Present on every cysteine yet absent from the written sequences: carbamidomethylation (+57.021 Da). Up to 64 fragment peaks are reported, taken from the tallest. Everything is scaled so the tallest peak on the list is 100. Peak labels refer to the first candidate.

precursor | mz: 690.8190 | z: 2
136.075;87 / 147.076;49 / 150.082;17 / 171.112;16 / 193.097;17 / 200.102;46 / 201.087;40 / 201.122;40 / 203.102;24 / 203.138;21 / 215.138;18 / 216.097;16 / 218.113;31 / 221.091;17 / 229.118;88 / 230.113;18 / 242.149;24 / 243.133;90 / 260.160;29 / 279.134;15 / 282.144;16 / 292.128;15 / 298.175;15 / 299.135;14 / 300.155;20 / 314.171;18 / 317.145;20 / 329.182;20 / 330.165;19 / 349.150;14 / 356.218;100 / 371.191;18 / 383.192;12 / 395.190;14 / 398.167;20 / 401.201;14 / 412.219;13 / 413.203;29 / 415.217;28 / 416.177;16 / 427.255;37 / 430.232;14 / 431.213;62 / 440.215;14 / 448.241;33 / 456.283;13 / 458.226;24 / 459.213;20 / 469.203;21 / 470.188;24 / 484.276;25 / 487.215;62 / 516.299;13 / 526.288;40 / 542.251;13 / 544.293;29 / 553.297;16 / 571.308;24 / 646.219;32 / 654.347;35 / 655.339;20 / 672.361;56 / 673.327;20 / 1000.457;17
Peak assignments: Y immonium at 136.08, y2-H2O at 200.10, y2-NH3 at 201.09, a2 at 201.12, y2 at 218.11, b2 at 229.12, b11 at 1000.46
Hits: {"VEVTAEDAGAGYQA": 0.60}
Observed mass: 1379.623 Da

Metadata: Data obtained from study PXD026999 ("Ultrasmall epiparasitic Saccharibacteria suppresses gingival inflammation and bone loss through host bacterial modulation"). The sample was obtained from Schaalia odontolytica. Experimental condition: material: cell wall; medium: brain heart infusion (BHI) broth; time: 24 h growth; extract: mutanolysin-released cell wall proteins. The proteins were cleaved with trypsin. Tandem mass spectra were obtained on Orbitrap Fusion.